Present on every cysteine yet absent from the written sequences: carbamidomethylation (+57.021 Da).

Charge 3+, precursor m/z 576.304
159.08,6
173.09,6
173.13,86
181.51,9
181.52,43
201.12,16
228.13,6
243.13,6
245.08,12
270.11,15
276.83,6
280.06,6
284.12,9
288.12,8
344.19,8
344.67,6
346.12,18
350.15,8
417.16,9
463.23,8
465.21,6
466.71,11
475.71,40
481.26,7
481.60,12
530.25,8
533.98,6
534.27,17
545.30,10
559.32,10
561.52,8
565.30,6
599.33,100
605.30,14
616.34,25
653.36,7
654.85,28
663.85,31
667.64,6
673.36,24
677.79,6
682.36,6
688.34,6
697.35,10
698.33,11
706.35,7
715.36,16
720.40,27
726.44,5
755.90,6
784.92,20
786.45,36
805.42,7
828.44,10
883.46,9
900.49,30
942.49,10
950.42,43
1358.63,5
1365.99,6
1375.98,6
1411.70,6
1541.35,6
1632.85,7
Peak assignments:
y5: 545.30
y6 +A: 616.34
y8 +GI: 786.45
y12^2+: 599.33
y13^2+ +E: 663.85
y14^2+ +L: 720.40
y15^2+ +E: 784.92
y16^2+ +S: 828.44
b2 +AS: 159.08
b3 +E: 288.12
b5 +LE: 530.25
b7 +PA: 698.33
y13-H2O^2+: 654.85
b3-H2O: 270.11
internal PAD: 284.12
Putative IDs: {"ASELEPADKGIAAEVAR": "secure, 98%"}
PTMs: none
Elemental formula: C73H123N21O27
Theoretical neutral mass: 1725.8897 Da
Cleavages seen: 9 of 16
Protein: peptidylprolyl isomerase (CHLRE_01g047700v5, A8HN48)
Organism: Chlamydomonas reinhardtii
Observed mass: 1725.890 Da

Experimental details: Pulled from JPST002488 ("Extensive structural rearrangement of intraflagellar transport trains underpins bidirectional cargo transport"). Species: Chlamydomonas reinhardtii. Experimental condition: strain: CC-4422 (dhc1b-3, mt+); genotype: dhc1b-3 temperature-sensitive dynein-2 heavy chain mutant; material: cilia; treatment: 34 °C for 10 hours, in situ DSSO cross-linking; medium: Tris-acetate-phosphate (TAP); extract: DSSO cross-linked peptides, size exclusion chromatography fraction; fraction: SEC C4. Proteins were digested with trypsin. Spectrometer: Orbitrap Eclipse.